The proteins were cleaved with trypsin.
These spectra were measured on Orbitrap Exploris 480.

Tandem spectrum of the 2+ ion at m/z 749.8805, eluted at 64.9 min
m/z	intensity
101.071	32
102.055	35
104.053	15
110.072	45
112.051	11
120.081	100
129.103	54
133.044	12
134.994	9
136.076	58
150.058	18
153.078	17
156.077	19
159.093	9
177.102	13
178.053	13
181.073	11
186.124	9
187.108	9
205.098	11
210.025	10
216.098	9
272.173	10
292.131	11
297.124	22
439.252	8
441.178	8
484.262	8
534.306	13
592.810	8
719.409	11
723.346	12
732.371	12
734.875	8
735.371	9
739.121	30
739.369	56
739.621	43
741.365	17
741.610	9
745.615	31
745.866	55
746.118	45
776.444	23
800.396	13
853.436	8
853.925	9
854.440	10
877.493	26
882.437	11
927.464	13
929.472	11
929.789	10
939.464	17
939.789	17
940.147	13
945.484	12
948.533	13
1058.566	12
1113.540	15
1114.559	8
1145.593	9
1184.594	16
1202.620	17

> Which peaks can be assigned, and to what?
150.058 is y1 +M | 297.124 is y2 +F | 441.178 is y4 +SG | 1113.540 is y10 | 1184.594 is y11 +A | 187.108 is b2 +VS | 945.484 is b9 | 1058.566 is b10 +L | 1145.593 is b11 +S | 1202.620 is b12 +G | 927.464 is b9-H2O | 592.810 is b12-H2O 2+ | 741.365 is parent-NH3 2+ | 292.131 is SGF internal | 101.071 is Imm-Q | 104.053 is Imm-M | 120.081 is Imm-F | 133.044 is Imm-C(cam)

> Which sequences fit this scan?
VSQAGKTLC(cam)LSGFM - 99%